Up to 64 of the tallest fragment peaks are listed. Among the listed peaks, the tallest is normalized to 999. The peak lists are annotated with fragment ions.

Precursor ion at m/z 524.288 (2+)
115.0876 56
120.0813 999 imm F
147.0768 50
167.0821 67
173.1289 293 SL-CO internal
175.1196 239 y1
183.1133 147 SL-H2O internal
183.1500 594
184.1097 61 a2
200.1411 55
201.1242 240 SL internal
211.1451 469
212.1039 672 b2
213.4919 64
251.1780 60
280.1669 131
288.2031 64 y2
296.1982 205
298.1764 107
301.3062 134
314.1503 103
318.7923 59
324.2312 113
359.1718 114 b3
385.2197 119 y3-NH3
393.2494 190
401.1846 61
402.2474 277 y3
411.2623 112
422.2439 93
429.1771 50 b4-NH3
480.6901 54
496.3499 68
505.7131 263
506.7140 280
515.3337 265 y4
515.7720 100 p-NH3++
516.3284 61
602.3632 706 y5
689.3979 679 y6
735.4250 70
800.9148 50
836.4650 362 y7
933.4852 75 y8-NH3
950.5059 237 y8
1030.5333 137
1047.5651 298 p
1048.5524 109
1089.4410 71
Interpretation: PNFSSLNLR (confidence 99%)
Theoretical neutral mass: 1046.5509 Da
Intensity explained: 61%
Backbone bonds with an ion: 8 of 8
Organism: Homo sapiens
Specificity: one end was not made by the enzyme

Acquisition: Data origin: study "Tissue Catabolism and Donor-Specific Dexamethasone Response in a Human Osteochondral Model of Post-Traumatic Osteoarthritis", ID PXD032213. Taxon: Homo sapiens. Sample conditions: material: articular cartilage; clinical group: normal (Collins grade 0-1); treatment: no treatment; time: 21 days culture; medium: low-glucose phenol red-free DMEM. Proteolytic enzyme: trypsin. Recorded with HCD fragmentation (instrument: Q Exactive HF-X).